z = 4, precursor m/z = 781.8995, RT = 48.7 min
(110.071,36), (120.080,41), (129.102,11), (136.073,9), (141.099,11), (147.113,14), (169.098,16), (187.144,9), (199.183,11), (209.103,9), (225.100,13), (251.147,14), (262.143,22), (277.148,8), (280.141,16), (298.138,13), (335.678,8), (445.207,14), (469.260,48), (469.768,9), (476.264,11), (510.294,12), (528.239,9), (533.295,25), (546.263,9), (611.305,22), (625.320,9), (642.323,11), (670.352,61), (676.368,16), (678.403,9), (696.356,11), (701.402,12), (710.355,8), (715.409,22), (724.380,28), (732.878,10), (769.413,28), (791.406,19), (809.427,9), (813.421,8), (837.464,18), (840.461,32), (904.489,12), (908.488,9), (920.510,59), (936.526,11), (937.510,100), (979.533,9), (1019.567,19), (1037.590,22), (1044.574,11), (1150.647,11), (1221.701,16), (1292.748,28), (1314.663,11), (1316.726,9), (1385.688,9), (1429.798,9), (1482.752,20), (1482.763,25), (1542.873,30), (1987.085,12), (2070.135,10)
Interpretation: LLSHC(cam)LLVTLAARFPADFTAEAHAAWDK (prob. 90%)
Elemental formula: C143H218N38O39S
Error: -8.8 ppm
Matched intensity: 29%
From protein: Hemoglobin subunit zeta (HBZ, P02008)
Order not shown by the fragments: L1-C5, R13-W26
Labelled peaks:
110.071: immonium H
120.080: immonium F
129.102: y1-H2O
147.113: y1
199.183: a2
262.143: y2
280.141: int. AHA
510.294: b9-H2O 2+
611.305: b5
724.380: b6
837.464: b7
936.526: b8
1019.567: b9-H2O
1037.590: b9
1150.647: b10
1221.701: b11
1292.748: b12

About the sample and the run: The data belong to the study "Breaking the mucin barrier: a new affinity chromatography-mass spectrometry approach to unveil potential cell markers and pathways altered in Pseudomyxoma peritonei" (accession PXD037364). Species in the dataset: Homo sapiens and Trypanosoma cruzi cruzi. The digest was prepared with trypsin. Instrument used: TripleTOF 6600.